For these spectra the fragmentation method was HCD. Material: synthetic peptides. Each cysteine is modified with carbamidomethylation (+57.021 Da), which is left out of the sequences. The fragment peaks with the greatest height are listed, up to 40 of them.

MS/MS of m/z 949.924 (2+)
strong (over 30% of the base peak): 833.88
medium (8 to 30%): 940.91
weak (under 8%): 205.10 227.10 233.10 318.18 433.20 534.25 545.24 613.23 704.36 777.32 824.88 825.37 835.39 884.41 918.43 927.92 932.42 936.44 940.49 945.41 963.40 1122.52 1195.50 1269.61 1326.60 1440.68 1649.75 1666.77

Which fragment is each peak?
y3 318.18, y4 433.20, y5 534.25, y7 704.36, y8 835.39, y9 936.44, y10 1122.52, y11 1269.61, y12 1326.60, y13 1440.68, y15 1666.77, y15^2 833.88, y16^2 884.41, b2 233.10, b7 777.32, b8 963.40, b10 1195.50, y9-18 918.43, y15-17 1649.75, y15-18^2 824.88, y15-17^2 825.37, b6-17 613.23, b8-18 945.41, a2 205.10, prec-18^2 940.91, int(PE) 227.10, int(PENGF) 545.24

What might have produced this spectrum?
MTPENGFWTMGLTDGNK
Est. probability: 99%

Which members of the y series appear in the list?
y3, y4, y5, y7, y8, y9, y10, y11, y12, y13, y15 and y16.

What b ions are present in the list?
b2, b7, b8 and b10.

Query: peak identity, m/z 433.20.
The peak at m/z 433.20 comes from y4, that is, the last 4 residues (DGNK), charge 1+.